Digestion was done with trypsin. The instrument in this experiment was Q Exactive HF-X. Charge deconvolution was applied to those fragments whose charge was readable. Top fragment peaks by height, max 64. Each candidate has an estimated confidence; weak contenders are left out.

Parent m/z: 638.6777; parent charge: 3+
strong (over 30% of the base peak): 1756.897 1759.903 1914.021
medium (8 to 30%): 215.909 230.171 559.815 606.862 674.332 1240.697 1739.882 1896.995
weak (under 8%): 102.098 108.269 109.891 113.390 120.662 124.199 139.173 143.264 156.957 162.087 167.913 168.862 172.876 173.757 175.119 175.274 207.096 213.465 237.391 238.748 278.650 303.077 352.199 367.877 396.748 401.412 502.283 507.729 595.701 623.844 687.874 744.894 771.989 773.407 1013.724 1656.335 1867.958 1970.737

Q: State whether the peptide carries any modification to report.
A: Yes, a TMT 6/10/11-plex tag on the N-terminus and a TMT 6/10/11-plex tag on K7.

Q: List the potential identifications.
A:
* [TMT6plex]-GSQGDSK[TMT6plex]QQNGPPR, firm, 99%

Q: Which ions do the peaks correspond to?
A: 175.119 is y1; 230.171 is tag ion; 352.199 is y3-17; 502.283 is b3; 559.815 is b7^2; 623.844 is b8^2; 674.332 is b5; 687.874 is b9^2; 744.894 is b10^2; 773.407 is b11^2; 1240.697 is y9; 1914.021 is prec

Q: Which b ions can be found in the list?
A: b3, b5, b7, b8, b9, b10 and b11.

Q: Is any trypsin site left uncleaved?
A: 1 in total, after K7.

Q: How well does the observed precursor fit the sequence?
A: Calculated m/z: 638.6780; error: -0.4 ppm.